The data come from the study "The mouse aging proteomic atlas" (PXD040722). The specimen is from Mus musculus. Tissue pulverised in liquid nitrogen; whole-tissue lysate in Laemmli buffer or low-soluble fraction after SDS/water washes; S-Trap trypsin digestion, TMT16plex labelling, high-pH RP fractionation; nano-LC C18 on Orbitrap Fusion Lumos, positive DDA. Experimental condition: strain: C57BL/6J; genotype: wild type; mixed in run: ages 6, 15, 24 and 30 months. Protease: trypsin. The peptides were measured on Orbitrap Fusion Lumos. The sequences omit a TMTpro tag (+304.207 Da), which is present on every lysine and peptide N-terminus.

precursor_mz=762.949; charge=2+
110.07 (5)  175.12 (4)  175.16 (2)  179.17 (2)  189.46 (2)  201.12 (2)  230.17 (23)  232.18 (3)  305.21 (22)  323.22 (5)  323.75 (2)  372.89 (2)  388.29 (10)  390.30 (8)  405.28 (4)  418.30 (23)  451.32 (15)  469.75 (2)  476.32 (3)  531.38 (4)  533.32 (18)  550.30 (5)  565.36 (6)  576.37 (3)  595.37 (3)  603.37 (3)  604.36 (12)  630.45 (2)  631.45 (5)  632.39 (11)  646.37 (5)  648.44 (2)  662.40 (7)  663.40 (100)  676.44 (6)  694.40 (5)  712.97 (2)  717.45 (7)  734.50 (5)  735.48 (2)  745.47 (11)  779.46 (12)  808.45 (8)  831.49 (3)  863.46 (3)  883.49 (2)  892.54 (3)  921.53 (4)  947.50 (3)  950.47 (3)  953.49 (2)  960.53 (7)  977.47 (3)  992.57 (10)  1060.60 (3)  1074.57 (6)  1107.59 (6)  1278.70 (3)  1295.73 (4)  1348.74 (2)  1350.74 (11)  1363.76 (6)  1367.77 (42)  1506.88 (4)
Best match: IDALNENK
Assignment confidence: 0.99
Could also be: none
Modified residues: only the fixed ones | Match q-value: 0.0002 | Organism: Bos taurus
Peak annotations:
cleaved tag 305.21
a1 390.30
b1 418.30
y1 451.32
b2 533.32
y2 565.36
a3 576.37
b3 604.36
y3 694.40
b4 717.45
y4 808.45
b5 831.49
y5 921.53
b6 960.53
y6 992.57
b7 1074.57
y7 1107.59